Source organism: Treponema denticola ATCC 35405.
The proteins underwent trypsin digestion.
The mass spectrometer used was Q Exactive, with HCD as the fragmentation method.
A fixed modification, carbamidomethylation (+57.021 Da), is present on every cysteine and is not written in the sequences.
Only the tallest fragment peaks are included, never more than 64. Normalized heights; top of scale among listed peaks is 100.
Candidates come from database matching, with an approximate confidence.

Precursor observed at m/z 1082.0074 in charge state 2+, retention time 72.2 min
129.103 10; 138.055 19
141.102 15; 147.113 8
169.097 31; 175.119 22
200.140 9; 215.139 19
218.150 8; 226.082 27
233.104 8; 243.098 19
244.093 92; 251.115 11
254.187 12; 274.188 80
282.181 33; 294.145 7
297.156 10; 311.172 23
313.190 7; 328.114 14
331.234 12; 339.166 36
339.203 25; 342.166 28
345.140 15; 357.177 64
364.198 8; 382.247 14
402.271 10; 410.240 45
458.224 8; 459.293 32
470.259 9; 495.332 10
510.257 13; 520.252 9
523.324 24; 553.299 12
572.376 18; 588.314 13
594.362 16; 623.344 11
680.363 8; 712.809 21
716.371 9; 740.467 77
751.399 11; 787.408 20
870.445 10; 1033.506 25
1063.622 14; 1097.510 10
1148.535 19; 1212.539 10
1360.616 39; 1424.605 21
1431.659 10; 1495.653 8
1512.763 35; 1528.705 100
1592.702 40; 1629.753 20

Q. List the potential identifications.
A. ENLLTPAPDDYM[Oxidation]AQAQDVR
Probability correct: 99%
Next best: none in contention

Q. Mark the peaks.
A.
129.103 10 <none>; 138.055 19 <none>
141.102 15 <none>; 147.113 8 <none>
169.097 31 <none>; 175.119 22 <y1>
200.140 9 <none>; 215.139 19 <none>
218.150 8 <none>; 226.082 27 <b2-H2O>
233.104 8 <none>; 243.098 19 <none>
244.093 92 <b2>; 251.115 11 <none>
254.187 12 <none>; 274.188 80 <y2>
282.181 33 <none>; 294.145 7 <none>
297.156 10 <none>; 311.172 23 <none>
313.190 7 <none>; 328.114 14 <int(PDD)>
331.234 12 <none>; 339.166 36 <b3-H2O>
339.203 25 <none>; 342.166 28 <none>
345.140 15 <none>; 357.177 64 <b3>
364.198 8 <none>; 382.247 14 <none>
402.271 10 <none>; 410.240 45 <none>
458.224 8 <none>; 459.293 32 <none>
470.259 9 <b4>; 495.332 10 <none>
510.257 13 <none>; 520.252 9 <none>
523.324 24 <none>; 553.299 12 <b5-H2O>
572.376 18 <none>; 588.314 13 <y5>
594.362 16 <none>; 623.344 11 <none>
680.363 8 <none>; 712.809 21 <y12(2+)>
716.371 9 <y6>; 740.467 77 <none>
751.399 11 <none>; 787.408 20 <y7>
870.445 10 <y8-CH4SO>; 1033.506 25 <y9-CH4SO>
1063.622 14 <none>; 1097.510 10 <y9>
1148.535 19 <y10-CH4SO>; 1212.539 10 <y10>
1360.616 39 <y12-CH4SO>; 1424.605 21 <y12>
1431.659 10 <y13-CH4SO>; 1495.653 8 <y13>
1512.763 35 <none>; 1528.705 100 <y14-CH4SO>
1592.702 40 <y14>; 1629.753 20 <y15-CH4SO>